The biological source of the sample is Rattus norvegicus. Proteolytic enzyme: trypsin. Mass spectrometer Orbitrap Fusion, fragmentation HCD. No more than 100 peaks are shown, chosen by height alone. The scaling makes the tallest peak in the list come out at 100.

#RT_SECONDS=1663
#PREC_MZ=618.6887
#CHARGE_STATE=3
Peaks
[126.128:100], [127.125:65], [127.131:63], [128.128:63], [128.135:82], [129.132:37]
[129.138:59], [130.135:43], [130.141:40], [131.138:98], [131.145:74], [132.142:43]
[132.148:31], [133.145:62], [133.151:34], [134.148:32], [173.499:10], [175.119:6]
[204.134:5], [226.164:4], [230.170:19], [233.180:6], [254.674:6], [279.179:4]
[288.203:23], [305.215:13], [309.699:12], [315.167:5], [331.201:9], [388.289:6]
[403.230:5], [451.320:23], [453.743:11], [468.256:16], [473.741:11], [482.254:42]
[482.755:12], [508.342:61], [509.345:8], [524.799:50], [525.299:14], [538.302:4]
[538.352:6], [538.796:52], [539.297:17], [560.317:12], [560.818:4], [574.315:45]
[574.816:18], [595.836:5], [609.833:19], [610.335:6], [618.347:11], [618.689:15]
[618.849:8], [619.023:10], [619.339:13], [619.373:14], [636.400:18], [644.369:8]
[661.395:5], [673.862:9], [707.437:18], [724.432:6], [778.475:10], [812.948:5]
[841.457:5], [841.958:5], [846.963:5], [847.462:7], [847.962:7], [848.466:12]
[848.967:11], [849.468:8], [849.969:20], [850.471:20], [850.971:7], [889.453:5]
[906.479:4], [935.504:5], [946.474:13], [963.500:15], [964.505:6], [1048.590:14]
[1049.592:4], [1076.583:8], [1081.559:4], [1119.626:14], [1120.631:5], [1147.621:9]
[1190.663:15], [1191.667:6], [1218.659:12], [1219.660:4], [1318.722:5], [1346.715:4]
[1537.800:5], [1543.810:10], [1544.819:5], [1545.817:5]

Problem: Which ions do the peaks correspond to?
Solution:
451.320,y1
226.164,y1^2
508.342,y2
254.674,y2^2
636.400,y3
707.437,y4
778.475,y5
661.395,b3
331.201,b3^2
906.479,b5
453.743,b5^2
963.500,b6
482.254,b6^2
1076.583,b7
538.796,b7^2
1147.621,b8
574.315,b8^2
1218.659,b9
609.833,b9^2
1346.715,b10
673.862,b10^2
644.369,b3-17
889.453,b5-17
946.474,b6-17
473.741,b6-17^2
935.504,a6
1048.590,a7
1119.626,a8
1190.663,a9
1318.722,a10
618.689,parent^3
305.215,cleaved tag
126.128,reporter ion
127.125,reporter ion
127.131,reporter ion
128.128,reporter ion
128.135,reporter ion
129.132,reporter ion
129.138,reporter ion
130.135,reporter ion
130.141,reporter ion
131.138,reporter ion
131.145,reporter ion
132.142,reporter ion
132.148,reporter ion
133.145,reporter ion
133.151,reporter ion
134.148,reporter ion
482.755,b6^2 iso1
509.345,y2 iso1
539.297,b7^2 iso1
574.816,b8^2 iso1
610.335,b9^2 iso1
619.023,parent^3 iso1
964.505,b6 iso1
1049.592,a7 iso1
1120.631,a8 iso1
1191.667,a9 iso1
1219.660,b9 iso1

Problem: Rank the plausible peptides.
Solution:
#1 [+304.2071]-RAEMNGLAAQGK[+304.2071], 99%